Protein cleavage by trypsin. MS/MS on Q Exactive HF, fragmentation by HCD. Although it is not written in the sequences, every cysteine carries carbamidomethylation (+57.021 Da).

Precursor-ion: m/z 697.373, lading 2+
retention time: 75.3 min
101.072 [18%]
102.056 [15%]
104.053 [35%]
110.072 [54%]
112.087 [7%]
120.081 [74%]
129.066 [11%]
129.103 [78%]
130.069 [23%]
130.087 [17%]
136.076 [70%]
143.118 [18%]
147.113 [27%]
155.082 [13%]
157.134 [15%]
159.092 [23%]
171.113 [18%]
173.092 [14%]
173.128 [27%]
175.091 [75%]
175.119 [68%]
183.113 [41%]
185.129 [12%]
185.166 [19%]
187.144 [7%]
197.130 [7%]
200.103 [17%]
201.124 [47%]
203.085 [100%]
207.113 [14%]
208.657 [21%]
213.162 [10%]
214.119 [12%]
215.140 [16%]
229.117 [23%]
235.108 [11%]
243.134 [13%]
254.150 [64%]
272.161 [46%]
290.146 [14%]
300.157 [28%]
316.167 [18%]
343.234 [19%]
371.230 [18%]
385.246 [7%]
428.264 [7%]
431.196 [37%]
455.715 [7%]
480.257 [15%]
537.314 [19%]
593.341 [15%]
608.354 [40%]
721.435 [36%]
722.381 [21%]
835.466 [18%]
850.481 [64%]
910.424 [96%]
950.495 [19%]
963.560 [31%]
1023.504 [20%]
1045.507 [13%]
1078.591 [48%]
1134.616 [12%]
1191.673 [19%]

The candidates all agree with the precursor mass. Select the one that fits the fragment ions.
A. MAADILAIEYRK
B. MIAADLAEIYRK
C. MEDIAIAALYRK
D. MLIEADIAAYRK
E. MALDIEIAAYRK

The answer is E, MALDIEIAAYRK.

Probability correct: 99%
Annotation: {"147.113": "y1", "537.314": "y4", "608.354": "y5", "721.435": "y6", "850.481": "y7", "963.560": "y8", "1078.591": "y9", "1191.673": "y10", "203.085": "b2", "316.167": "b3", "431.196": "b4", "129.103": "y1-H2O", "130.087": "y1-NH3", "175.091": "a2", "300.157": "internal-ALD", "102.056": "immonium E", "104.053": "immonium M", "112.087": "immonium R-NH3", "136.076": "immonium Y"}